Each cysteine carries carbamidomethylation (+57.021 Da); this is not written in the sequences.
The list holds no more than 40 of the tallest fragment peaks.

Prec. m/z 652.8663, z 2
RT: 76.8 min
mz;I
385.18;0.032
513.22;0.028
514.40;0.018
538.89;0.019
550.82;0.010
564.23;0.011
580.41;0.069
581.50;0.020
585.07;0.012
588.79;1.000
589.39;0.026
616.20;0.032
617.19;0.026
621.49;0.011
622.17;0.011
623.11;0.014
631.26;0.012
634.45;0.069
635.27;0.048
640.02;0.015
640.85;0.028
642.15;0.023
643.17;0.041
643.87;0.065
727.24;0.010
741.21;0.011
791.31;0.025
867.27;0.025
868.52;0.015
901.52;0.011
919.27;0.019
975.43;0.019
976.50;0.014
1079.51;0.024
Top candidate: GAPPLQVQWFR(+6) (prob. 0.95)
PTMs: a heavy SILAC label on R11; Molecular formula: C56[13C]6H91N17O14; Error: +3.7 ppm; Intensity explained: 63%; Protein match: Palladin (Palld, Q9ET54); Position in protein: 473-483; Organism: Mus musculus; Order not shown by the fragments: G1-A2, P4-V7, W9-R11
Ions assigned:
  588.79 y9++
  643.87 p-H2O++
  791.31 b8
  1079.51 y8
  642.15 y4

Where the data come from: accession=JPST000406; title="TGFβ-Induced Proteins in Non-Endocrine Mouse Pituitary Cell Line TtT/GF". Derived from Mus musculus. The sample: strain: TtT/GF; material: cultured cells; silac mix: vehicle (light) and SB431542 TGFβ receptor I inhibitor (heavy); fraction: fraction 24. Peptides were generated by digestion with trypsin. What were the spectra measured on? LTQ Orbitrap. Expect fragment mass errors of up to 0.5 m/z.